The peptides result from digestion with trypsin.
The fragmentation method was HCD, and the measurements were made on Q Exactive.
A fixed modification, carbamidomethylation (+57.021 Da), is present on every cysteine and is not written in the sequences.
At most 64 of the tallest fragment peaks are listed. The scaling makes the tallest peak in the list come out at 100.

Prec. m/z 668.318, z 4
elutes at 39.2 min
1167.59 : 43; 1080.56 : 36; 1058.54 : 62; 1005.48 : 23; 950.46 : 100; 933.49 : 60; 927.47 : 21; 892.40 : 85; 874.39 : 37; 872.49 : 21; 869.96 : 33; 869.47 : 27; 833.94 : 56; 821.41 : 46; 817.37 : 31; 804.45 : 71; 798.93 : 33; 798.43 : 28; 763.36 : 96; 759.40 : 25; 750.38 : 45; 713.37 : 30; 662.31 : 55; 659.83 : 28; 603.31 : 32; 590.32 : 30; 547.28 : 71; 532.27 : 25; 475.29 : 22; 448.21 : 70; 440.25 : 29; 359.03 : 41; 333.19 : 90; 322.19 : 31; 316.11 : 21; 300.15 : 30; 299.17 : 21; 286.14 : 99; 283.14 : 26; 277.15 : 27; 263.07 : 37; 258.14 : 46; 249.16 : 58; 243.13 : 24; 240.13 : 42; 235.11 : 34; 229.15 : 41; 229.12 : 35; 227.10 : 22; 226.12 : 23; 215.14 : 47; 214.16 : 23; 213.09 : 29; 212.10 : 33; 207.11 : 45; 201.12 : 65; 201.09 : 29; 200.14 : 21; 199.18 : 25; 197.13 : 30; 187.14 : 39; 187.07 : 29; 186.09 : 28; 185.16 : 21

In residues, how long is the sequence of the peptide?
The peptide has 25 residues.

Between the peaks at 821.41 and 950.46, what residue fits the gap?
The difference is 129.05, which corresponds to glutamate (E), residue mass 129.04.

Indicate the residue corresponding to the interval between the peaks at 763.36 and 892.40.
The spacing comes out at 129.04. That corresponds to glutamate (E), residue mass 129.04.

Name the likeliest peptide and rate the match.
KSTNTAFAELADGEETIETDVDTGR (99%)

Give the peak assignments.
- 207.11: b4-H2O++
- 299.17: b3-H2O
- 300.15: b3-NH3
- 316.11: GEE internal
- 333.19: y3
- 448.21: y4
- 532.27: b5
- 547.28: y5
- 603.31: b6
- 662.31: y6
- 750.38: b7
- 763.36: y7
- 821.41: b8
- 874.39: y8-H2O
- 892.40: y8
- 950.46: b9
- 1005.48: y9